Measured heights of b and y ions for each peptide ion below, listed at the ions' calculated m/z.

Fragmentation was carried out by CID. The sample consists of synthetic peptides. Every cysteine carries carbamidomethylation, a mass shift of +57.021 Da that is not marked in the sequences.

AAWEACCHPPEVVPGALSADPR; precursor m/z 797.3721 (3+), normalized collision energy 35
moz = 229.622; I = 1; annotation = y4^2
moz = 272.172; I = 20; annotation = y2
moz = 273.138; I = 2; annotation = y5^2
moz = 329.161; I = 1; annotation = b3
moz = 387.199; I = 2; annotation = y3
moz = 442.235; I = 17; annotation = y9^2
moz = 458.203; I = 3; annotation = b4
moz = 458.236; I = 3; annotation = y4
moz = 491.769; I = 4; annotation = y10^2
moz = 529.241; I = 2; annotation = b5
moz = 545.268; I = 5; annotation = y5
moz = 654.351; I = 1; annotation = y13^2
moz = 655.258; I = 7; annotation = b11^2
moz = 658.352; I = 5; annotation = y6
moz = 702.878; I = 4; annotation = y14^2
moz = 704.792; I = 34; annotation = b12^2
moz = 729.389; I = 2; annotation = y7
moz = 754.326; I = 100; annotation = b13^2
moz = 771.407; I = 4; annotation = y15^2
moz = 786.410; I = 4; annotation = y8
moz = 849.302; I = 3; annotation = b7
moz = 851.422; I = 2; annotation = y16^2
moz = 866.882; I = 4; annotation = b16^2
moz = 883.463; I = 76; annotation = y9
moz = 923.424; I = 11; annotation = b17^2
moz = 931.438; I = 7; annotation = y17^2
moz = 966.940; I = 14; annotation = b18^2
moz = 966.956; I = 14; annotation = y18^2
moz = 982.532; I = 8; annotation = y10
moz = 986.361; I = 1; annotation = b8
moz = 1002.459; I = 3; annotation = b19^2
moz = 1031.478; I = 8; annotation = y19^2
moz = 1059.972; I = 21; annotation = b20^2
moz = 1081.600; I = 1; annotation = y11
moz = 1083.413; I = 29; annotation = b9
moz = 1108.499; I = 2; annotation = b21^2
moz = 1124.517; I = 5; annotation = y20^2
moz = 1160.036; I = 1; annotation = y21^2
moz = 1180.466; I = 1; annotation = b10
moz = 1307.695; I = 1; annotation = y13
moz = 1309.509; I = 1; annotation = b11
moz = 1404.748; I = 1; annotation = y14
moz = 1408.577; I = 3; annotation = b12
moz = 1507.646; I = 17; annotation = b13
moz = 1661.720; I = 1; annotation = b15
moz = 1732.757; I = 1; annotation = b16

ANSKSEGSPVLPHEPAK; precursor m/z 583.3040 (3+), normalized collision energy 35
moz = 186.087; I = 1; annotation = b2
moz = 201.111; I = 1; annotation = b4^2
moz = 218.150; I = 1; annotation = y2
moz = 273.119; I = 1; annotation = b3
moz = 291.156; I = 4; annotation = y5^2
moz = 309.148; I = 1; annotation = b6^2
moz = 315.203; I = 10; annotation = y3
moz = 337.659; I = 1; annotation = b7^2
moz = 339.682; I = 19; annotation = y6^2
moz = 381.175; I = 1; annotation = b8^2
moz = 396.224; I = 7; annotation = y7^2
moz = 401.214; I = 1; annotation = b4
moz = 429.701; I = 7; annotation = b9^2
moz = 444.245; I = 4; annotation = y4
moz = 479.235; I = 7; annotation = b10^2
moz = 488.246; I = 1; annotation = b5
moz = 494.285; I = 25; annotation = y9^2
moz = 535.777; I = 7; annotation = b11^2
moz = 537.801; I = 1; annotation = y10^2
moz = 566.311; I = 4; annotation = y11^2
moz = 581.304; I = 1; annotation = y5
moz = 584.304; I = 1; annotation = b12^2
moz = 617.289; I = 2; annotation = b6
moz = 630.833; I = 2; annotation = y12^2
moz = 652.833; I = 2; annotation = b13^2
moz = 674.310; I = 11; annotation = b7
moz = 674.349; I = 11; annotation = y13^2
moz = 678.357; I = 100; annotation = y6
moz = 717.355; I = 12; annotation = b14^2
moz = 738.396; I = 3; annotation = y14^2
moz = 761.342; I = 14; annotation = b8
moz = 781.912; I = 7; annotation = y15^2
moz = 791.441; I = 20; annotation = y7
moz = 801.400; I = 8; annotation = b16^2
moz = 838.934; I = 1; annotation = y16^2
moz = 858.395; I = 1; annotation = b9
moz = 890.509; I = 4; annotation = y8
moz = 957.464; I = 24; annotation = b10
moz = 987.562; I = 4; annotation = y9
moz = 1070.548; I = 9; annotation = b11
moz = 1074.594; I = 1; annotation = y10
moz = 1131.616; I = 1; annotation = y11
moz = 1167.600; I = 1; annotation = b12
moz = 1260.658; I = 1; annotation = y12
moz = 1347.690; I = 1; annotation = y13

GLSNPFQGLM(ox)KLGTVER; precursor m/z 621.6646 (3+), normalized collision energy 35
moz = 175.119; I = 1; annotation = y1
moz = 202.119; I = 1; annotation = y3^2
moz = 252.642; I = 1; annotation = y4^2
moz = 258.145; I = 3; annotation = b3
moz = 281.153; I = 1; annotation = y5^2
moz = 304.162; I = 1; annotation = y2
moz = 372.188; I = 4; annotation = b4
moz = 401.743; I = 4; annotation = y7^2
moz = 403.230; I = 4; annotation = y3
moz = 469.241; I = 1; annotation = b5
moz = 475.260; I = 2; annotation = y8^2
moz = 504.278; I = 10; annotation = y4
moz = 531.802; I = 1; annotation = y9^2
moz = 560.313; I = 12; annotation = y10^2
moz = 561.299; I = 46; annotation = y5
moz = 595.305; I = 8; annotation = b11^2
moz = 616.309; I = 1; annotation = b6
moz = 624.342; I = 1; annotation = y11^2
moz = 651.847; I = 34; annotation = b12^2
moz = 674.383; I = 3; annotation = y6
moz = 680.358; I = 11; annotation = b13^2
moz = 697.877; I = 7; annotation = y12^2
moz = 730.882; I = 5; annotation = b14^2
moz = 744.367; I = 3; annotation = b7
moz = 746.403; I = 100; annotation = y13^2
moz = 780.416; I = 1; annotation = b15^2
moz = 801.389; I = 1; annotation = b8
moz = 802.478; I = 1; annotation = y7
moz = 803.424; I = 25; annotation = y14^2
moz = 844.937; I = 1; annotation = b16^2
moz = 846.941; I = 66; annotation = y15^2
moz = 903.483; I = 1; annotation = y16^2
moz = 914.473; I = 1; annotation = b9
moz = 949.514; I = 1; annotation = y8
moz = 1061.508; I = 2; annotation = b10
moz = 1062.598; I = 1; annotation = y9
moz = 1119.619; I = 1; annotation = y10
moz = 1189.603; I = 1; annotation = b11
moz = 1302.688; I = 1; annotation = b12
moz = 1491.799; I = 1; annotation = y13

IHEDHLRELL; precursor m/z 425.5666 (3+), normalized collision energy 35
moz = 126.079; I = 1; annotation = b2^2
moz = 132.102; I = 8; annotation = y1
moz = 245.186; I = 2; annotation = y2
moz = 248.114; I = 1; annotation = b4^2
moz = 251.150; I = 28; annotation = b2
moz = 316.643; I = 18; annotation = b5^2
moz = 322.211; I = 1; annotation = y5^2
moz = 374.229; I = 2; annotation = y3
moz = 380.193; I = 7; annotation = b3
moz = 390.740; I = 21; annotation = y6^2
moz = 448.253; I = 14; annotation = y7^2
moz = 451.236; I = 5; annotation = b7^2
moz = 495.220; I = 11; annotation = b4
moz = 512.775; I = 43; annotation = y8^2
moz = 515.757; I = 35; annotation = b8^2
moz = 530.330; I = 17; annotation = y4
moz = 572.299; I = 49; annotation = b9^2
moz = 581.304; I = 100; annotation = y9^2
moz = 632.279; I = 7; annotation = b5
moz = 643.414; I = 18; annotation = y5
moz = 745.363; I = 1; annotation = b6
moz = 780.473; I = 3; annotation = y6
moz = 895.500; I = 2; annotation = y7
moz = 901.464; I = 1; annotation = b7
moz = 1024.542; I = 1; annotation = y8
moz = 1030.506; I = 1; annotation = b8